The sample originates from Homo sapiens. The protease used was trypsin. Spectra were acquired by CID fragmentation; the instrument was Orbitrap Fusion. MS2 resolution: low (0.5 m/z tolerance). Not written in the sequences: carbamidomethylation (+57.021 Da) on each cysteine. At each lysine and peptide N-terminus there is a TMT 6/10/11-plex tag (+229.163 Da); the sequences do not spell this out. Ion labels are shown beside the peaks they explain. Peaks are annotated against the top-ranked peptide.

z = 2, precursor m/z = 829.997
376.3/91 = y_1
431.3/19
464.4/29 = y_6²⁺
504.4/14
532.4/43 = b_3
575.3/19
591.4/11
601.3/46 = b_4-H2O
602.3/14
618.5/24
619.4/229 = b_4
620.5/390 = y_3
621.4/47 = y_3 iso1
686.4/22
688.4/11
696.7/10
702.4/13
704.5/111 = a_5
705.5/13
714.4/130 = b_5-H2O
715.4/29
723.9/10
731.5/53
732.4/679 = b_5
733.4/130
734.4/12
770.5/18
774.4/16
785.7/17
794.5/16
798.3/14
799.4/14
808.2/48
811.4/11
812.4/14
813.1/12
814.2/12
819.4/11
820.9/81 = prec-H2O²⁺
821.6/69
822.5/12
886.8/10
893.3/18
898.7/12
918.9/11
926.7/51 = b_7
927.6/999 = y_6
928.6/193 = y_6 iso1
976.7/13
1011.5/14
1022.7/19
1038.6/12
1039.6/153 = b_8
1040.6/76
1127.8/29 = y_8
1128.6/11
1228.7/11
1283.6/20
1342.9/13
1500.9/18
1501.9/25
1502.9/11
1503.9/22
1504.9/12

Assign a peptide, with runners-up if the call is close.
SNTSLPPLPFK
Estimated confidence: 0.99
Runners-up: nothing close

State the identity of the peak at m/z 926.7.
m/z 926.7 is identified as b_7, representing the first 7 residues (SNTSLPP), charge 1+.